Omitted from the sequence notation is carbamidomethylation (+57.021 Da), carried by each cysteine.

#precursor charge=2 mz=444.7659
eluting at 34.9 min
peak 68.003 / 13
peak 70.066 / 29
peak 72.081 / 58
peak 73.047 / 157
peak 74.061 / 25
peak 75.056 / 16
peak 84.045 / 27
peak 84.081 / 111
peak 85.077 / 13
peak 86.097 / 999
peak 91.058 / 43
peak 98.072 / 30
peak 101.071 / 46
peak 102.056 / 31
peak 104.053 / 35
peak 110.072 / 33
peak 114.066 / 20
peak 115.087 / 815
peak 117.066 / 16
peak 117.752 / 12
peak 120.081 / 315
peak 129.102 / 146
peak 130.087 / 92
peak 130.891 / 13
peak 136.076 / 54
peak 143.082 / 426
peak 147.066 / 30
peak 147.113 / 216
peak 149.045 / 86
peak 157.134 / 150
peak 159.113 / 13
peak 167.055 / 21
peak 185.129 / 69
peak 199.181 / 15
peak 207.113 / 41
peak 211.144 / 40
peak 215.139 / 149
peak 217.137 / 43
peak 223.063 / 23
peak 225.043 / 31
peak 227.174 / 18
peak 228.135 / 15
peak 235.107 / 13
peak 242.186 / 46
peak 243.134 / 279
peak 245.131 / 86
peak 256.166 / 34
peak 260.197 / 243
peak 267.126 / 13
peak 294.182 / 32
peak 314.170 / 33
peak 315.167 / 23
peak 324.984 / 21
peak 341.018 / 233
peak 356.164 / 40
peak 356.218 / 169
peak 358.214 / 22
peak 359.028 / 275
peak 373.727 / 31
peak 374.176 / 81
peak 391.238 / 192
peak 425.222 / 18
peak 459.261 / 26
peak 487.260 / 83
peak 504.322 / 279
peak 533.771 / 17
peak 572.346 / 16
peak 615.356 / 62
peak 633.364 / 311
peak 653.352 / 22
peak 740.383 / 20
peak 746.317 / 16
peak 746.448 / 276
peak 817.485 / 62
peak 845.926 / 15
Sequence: AALEIMLK
P(correct): 99%
Theoretical neutral mass: 887.5150 Da
Bond coverage: 7 of 7
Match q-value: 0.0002
Source protein: Oxidoreductase, short chain dehydrogenase/reductase family protein (ANACAC_00898, B0MBV8)
Identified fragments: y1 +K 147.113, y2 +L 260.197, y3 +M 391.238, y4 +I 504.322, y5 +E 633.364, y6 +L 746.448, y6^2 373.727, y7 +A 817.485, b2 +AA 143.082, b3 +L 256.166, y1-H2O 129.102, y1-NH3 130.087, y2-H2O 242.186, y5-H2O 615.356, a2 115.087, AL-CO internal 157.134, AL internal 185.129, LE-CO internal 215.139, IM-CO internal 217.137, LE internal 243.134, IM internal 245.131, ALE internal 314.170, EIM-H2O internal 356.164, LEI internal 356.218, IML internal 358.214, EIM internal 374.176, LEIM internal 487.260, imm E-H2O 84.045, imm K-NH3 84.081, imm L/I 86.097, imm E 102.056, imm M 104.053

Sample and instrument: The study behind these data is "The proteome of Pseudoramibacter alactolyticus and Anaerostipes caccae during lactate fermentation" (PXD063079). The study covers Anaerostipes caccae and Pseudoramibacter alactolyticus. Conditions of this sample: material: cells; time: mid-exponential phase. Digest: trypsin. Instrument: Q Exactive; fragmentation: HCD.